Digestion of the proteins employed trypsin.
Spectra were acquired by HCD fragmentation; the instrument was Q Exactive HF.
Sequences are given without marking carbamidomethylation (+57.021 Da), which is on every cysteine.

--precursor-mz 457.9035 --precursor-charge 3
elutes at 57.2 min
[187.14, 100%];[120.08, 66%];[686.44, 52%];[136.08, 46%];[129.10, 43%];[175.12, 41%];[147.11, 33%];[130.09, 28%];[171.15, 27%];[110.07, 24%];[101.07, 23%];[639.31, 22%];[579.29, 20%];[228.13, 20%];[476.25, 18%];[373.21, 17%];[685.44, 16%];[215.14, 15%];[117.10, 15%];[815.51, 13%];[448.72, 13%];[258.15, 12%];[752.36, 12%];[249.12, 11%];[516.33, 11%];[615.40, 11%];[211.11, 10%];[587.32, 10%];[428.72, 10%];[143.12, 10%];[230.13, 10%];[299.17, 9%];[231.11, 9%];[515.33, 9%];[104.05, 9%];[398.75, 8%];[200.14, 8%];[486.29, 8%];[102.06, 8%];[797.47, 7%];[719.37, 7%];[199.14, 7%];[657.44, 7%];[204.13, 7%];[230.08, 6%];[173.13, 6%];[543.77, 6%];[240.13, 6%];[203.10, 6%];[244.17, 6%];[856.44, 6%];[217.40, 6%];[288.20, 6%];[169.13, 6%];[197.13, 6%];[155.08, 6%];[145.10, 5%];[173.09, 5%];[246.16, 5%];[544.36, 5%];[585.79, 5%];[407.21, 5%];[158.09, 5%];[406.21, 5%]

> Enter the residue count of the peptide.
12 amino acid residues.

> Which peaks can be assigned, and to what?
imm. Q = 101.07 | imm. E = 102.06 | imm. M = 104.05 | imm. H = 110.07 | y1-18 = 129.10 | y1-17 = 130.09 | y1 = 147.11 | a2 = 187.14 | b2-18 = 197.13 | b2 = 215.14 | y2-17 = 258.15 | y3 = 406.21 | y7^2+ = 428.72 | y9^2+ = 543.77 | y10^2+ = 579.29 | y6 = 719.37 | y7 = 856.44

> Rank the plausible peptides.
{"TLATEHEALMQK": 0.99}

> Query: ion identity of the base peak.
The peak at m/z 187.14 comes from a2, that is, the first 2 residues (TL), charge 1+, minus CO.

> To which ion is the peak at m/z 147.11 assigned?
Identity of m/z 147.11: y1 - the last residue (K), charge 1+.